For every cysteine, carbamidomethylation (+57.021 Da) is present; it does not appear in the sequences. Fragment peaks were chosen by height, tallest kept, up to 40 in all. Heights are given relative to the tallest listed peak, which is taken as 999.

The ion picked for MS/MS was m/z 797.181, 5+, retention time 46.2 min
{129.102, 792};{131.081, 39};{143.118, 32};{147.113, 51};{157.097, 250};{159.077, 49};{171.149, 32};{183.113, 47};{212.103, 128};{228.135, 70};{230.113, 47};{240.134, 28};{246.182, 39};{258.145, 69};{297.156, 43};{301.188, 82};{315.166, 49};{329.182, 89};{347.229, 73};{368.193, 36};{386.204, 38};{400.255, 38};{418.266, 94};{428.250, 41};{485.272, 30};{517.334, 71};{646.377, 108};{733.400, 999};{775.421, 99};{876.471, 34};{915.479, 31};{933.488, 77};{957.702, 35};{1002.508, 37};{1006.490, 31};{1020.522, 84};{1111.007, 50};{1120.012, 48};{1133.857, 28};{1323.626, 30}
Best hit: GVASAVVSDEKQDESLKPSEEKEESSSESGTEEVATVK, highly likely
Bond coverage: 17 of 37
Protein: Titin (TTN, Q8WZ42)
Organism: Homo sapiens
Observed mass: 3980.869 Da
Marked peaks: 129.102 a(2) | 131.081 internal-AS-CO | 147.113 y(1) | 157.097 b(2) | 159.077 internal-AS | 212.103 internal-ASA-H2O | 228.135 b(3) | 230.113 internal-ASA | 240.134 internal-EK-H2O | 246.182 y(2) | 258.145 internal-EK | 297.156 b(4)-H2O | 315.166 b(4) | 329.182 internal-VASA | 347.229 y(3) | 368.193 b(5)-H2O | 386.204 b(5) | 400.255 y(4)-H2O | 418.266 y(4) | 485.272 b(6) | 517.334 y(5) | 646.377 y(6) | 775.421 y(7) | 876.471 y(8) | 915.479 y(9)-H2O | 933.488 y(9) | 1002.508 y(10)-H2O | 1020.522 y(10) | 1111.007 y(21)-H2O 2+ | 1120.012 y(21) 2+ | 1323.626 y(13)

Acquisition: The sample originates from Homo sapiens. Enzymatic digestion was performed using trypsin. These are HCD spectra.